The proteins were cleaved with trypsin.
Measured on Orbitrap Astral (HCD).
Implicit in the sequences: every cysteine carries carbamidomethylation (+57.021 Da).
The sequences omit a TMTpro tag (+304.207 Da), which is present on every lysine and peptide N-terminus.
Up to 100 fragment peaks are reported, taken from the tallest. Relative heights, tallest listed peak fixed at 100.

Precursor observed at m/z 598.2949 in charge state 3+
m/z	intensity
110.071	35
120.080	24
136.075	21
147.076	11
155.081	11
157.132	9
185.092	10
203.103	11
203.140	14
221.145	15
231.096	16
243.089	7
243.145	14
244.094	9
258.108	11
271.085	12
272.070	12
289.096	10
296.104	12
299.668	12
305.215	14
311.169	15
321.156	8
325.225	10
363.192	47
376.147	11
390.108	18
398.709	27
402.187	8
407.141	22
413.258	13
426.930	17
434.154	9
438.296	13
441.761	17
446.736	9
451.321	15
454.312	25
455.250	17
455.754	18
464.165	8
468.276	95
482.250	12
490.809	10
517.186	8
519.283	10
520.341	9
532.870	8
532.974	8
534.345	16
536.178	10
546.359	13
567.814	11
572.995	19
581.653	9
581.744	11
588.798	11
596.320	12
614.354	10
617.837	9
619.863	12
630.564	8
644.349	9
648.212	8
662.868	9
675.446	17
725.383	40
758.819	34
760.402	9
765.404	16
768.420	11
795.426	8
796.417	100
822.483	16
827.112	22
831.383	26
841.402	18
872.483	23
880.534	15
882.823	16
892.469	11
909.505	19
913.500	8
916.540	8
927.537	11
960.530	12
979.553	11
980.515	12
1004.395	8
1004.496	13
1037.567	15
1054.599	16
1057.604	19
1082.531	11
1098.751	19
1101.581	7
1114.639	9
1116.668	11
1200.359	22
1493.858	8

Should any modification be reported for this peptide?
No.

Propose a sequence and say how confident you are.
#1 YEQAIQCYTEAI	99%

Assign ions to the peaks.
immonium Y = 136.08, y2 = 203.14, cleaved tag = 305.22, b1 = 468.28, b3 = 725.38, a4 = 768.42, b4 = 796.42, b5 = 909.51, b6 = 1037.57

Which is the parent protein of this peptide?
Mitochondrial import receptor subunit TOM70 (TOMM70, O94826), residues 130 to 141.